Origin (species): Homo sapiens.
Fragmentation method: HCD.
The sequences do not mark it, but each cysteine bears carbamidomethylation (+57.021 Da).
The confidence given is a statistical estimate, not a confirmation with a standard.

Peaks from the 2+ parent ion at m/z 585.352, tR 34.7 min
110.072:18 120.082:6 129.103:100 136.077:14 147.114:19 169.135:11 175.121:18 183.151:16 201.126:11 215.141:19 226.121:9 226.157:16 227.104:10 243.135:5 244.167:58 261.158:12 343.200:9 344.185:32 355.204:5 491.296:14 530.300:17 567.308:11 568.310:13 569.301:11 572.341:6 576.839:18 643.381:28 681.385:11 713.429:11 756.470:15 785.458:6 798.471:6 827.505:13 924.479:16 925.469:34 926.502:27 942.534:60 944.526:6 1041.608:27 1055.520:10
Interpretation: KVDALLSAQPK [0.99]
Modified residues: none
Matched intensity: 52%
Cleavages seen: 9 of 10
Protein: UDP-glucose:glycoprotein glucosyltransferase 1 (UGGT1, Q9NYU2)
Taxon: Homo sapiens
What each peak is: y1-H2O+ 129.103, y9+ 942.534, y2+ 244.167, y6+ 643.381, y10+ 1041.608, y1+ 147.114, precursor-NH3++ 576.839, y5+ 530.300, y2-H2O+ 226.157, y7+ 756.470, y8+ 827.505, b3+ 343.200, b8+ 798.471, y3-NH3+ 355.204